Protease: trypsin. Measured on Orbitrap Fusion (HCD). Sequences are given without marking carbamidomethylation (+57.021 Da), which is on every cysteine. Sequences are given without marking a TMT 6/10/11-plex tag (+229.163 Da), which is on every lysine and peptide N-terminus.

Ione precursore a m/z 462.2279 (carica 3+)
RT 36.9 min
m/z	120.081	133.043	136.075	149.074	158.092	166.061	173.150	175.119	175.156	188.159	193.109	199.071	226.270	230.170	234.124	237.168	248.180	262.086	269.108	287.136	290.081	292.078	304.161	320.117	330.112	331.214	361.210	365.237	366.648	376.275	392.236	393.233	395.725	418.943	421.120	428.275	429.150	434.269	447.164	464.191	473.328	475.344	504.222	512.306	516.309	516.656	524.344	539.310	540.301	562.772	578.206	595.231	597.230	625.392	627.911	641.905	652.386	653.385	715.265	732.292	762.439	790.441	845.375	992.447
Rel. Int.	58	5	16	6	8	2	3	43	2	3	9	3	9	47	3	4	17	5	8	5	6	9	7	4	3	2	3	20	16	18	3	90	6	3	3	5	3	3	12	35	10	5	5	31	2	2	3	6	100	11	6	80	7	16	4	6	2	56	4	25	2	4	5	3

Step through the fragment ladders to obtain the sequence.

The precursor, m/z 462.2279 with charge state 3+, has neutral mass 1383.662 Da.

Starting from water plus a proton (19.018), the y series reads from the C-terminus:
y1 175.119: +156.101 = R
y2 304.161: +129.042 = E
y3 464.191: +160.030 = C(+57.02)
y4 595.231: +131.040 = M
y5 732.292: +137.061 = H
y6 845.375: +113.083 = L/I
y7 992.447: +147.072 = F
The whole peptide (MH+) lies 392.22 above the last y ion, matching Y with the terminal +229.16

Starting from a proton (1.007), the b series reads from the N-terminus:
b1 393.233: +392.226 = Y with the terminal +229.16
b2 540.301: +147.068 = F
b3 653.385: +113.084 = L/I
b4 790.441: +137.056 = H

The matching peptide is YFLHMCER; 1383.663 Da is its calculated mass. Caveat: nothing in these steps tells L from I.

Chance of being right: 0.99
Peak labels: {"120.08": "immonium F", "133.04": "immonium C(cam)", "136.08": "immonium Y", "158.09": "y1-NH3", "175.12": "y1", "230.17": "tag ion", "262.09": "CE-CO internal", "269.11": "HM internal", "287.14": "y2-NH3", "290.08": "CE internal", "292.08": "MC internal", "304.16": "y2", "365.24": "a1", "366.65": "y5++", "393.23": "b1", "395.73": "b4++", "421.12": "MCE internal", "447.16": "y3-NH3", "464.19": "y3", "512.31": "a2", "540.30": "b2", "578.21": "y4-NH3", "595.23": "y4", "625.39": "a3", "653.39": "b3", "715.27": "y5-NH3", "732.29": "y5", "790.44": "b4", "845.38": "y6", "992.45": "y7"}